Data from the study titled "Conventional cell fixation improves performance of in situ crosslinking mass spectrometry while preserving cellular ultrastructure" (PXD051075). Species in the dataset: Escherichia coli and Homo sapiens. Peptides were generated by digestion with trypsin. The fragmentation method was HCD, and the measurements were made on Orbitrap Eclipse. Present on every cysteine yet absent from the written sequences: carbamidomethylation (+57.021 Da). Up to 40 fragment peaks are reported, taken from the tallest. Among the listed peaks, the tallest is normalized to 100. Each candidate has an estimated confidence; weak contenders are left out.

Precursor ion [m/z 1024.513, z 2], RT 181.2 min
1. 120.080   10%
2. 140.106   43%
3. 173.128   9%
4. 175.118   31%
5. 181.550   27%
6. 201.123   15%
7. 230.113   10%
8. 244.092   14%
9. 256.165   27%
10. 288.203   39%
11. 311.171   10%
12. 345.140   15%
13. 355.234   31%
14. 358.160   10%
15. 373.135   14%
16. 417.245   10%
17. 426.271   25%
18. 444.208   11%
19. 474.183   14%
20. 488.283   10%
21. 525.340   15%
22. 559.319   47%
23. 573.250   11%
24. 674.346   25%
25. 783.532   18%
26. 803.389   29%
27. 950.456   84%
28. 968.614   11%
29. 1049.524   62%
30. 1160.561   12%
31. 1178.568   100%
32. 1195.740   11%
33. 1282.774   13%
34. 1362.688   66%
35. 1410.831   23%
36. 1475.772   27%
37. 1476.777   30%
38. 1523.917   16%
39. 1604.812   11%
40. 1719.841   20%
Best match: VTQDELK[Propionyl]EVFEDAAEIR, probability 90%
Mods: propionylation on K7
Elemental formula: C89H142N22O33
Monoisotopic mass: 2047.0110 Da
Explained intensity: 74%
Cleavages seen: 15 of 16
Protein's organism: Homo sapiens
Stretches of unproven order: V1-T2
Annotation: y10 1178.568, y8 950.456, y11 1362.688, y9 1049.524, y5 559.319, y2 288.203, y1 175.118, y12 isotope 1476.777, y7 803.389, y12 1475.772, y6 674.346, y14 1719.841, TQD internal 345.140, b2 201.123, QDE internal 373.135, TQDE internal 474.183, QD internal 244.092, y10-H2O 1160.561, y13 1604.812, b5 573.250, b4 444.208, y3 417.245, b3-H2O 311.171, DEL internal 358.160, y4 488.283, F immonium 120.080, TQ internal 230.113, a2 173.128